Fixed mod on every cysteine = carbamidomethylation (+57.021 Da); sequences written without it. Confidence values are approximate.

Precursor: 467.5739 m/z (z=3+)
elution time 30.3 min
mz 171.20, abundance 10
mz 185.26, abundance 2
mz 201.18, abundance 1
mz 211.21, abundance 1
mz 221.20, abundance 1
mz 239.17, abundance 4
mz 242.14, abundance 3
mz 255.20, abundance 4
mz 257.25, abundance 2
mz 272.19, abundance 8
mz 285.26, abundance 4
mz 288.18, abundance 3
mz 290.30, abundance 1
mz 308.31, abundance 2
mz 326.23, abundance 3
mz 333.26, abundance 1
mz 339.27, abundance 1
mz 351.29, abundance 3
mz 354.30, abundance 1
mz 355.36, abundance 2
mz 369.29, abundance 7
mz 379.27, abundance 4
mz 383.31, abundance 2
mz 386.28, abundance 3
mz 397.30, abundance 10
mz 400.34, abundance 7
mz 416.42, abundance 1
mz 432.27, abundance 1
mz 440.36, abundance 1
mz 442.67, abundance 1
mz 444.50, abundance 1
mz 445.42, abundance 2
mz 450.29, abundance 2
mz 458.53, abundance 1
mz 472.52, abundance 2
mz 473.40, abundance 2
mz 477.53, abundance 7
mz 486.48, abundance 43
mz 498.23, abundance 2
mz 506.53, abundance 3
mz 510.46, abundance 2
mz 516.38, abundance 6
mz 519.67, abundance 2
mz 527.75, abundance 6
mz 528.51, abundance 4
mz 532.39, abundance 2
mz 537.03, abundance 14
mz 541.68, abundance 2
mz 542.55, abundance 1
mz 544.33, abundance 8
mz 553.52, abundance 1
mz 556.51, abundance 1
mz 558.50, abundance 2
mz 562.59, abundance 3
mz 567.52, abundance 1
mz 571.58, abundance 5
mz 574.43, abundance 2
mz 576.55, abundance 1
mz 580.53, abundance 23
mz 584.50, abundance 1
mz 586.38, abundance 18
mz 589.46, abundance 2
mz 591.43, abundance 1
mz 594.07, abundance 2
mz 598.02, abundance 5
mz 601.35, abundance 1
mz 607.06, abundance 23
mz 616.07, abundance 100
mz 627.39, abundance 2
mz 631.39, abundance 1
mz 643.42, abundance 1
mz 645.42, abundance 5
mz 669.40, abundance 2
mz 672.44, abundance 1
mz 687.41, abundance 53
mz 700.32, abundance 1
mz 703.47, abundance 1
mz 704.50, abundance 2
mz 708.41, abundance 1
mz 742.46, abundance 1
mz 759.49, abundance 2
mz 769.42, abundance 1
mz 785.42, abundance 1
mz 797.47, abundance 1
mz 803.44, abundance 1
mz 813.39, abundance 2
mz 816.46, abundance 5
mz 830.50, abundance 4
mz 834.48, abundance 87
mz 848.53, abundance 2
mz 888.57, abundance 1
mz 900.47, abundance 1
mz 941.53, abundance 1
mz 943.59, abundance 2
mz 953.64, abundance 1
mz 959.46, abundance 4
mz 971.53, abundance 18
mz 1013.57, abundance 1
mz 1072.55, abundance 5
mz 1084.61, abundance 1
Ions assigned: y2 +PR (272.19); y3 +Q (400.34); y4 +W (586.38); y5 +T (687.41); y6 +F (834.48); y7 +H (971.53); y7 2+ (486.48); y8 +T (1072.55); y8 2+ (537.03); y9 2+ +S (580.53); y10 2+ +A (616.07); b2 +GL (171.20); b3 +A (242.14); y2-NH3 (255.20); y3-NH3 (383.31); y5-H2O (669.40); y6-H2O (816.46); y10-H2O 2+ (607.06)
Assignment: GLASTHFTWQPR
How sure: very high
Modifications: none
Molecular formula: C64H93N19O17
Monoisotopic mass: 1399.6997 Da
Backbone bonds with an ion: 9 of 11
Neutral mass: 1399.700 Da

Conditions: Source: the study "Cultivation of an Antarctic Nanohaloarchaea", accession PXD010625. Recorded for this sample: run type: fraction series; organism: Candidatus Nanohaloarchaeum antarcticus with Halorubrum lacusprofundi (enrichment co-culture); material: cells (whole cell protein extract); extract: SDS-PAGE gel slice, in-gel trypsin digest; fraction: gel slice 95-175 kDa. The digest was prepared with trypsin. MS used: Orbitrap Fusion Lumos. Expect fragment mass errors of up to 0.5 m/z.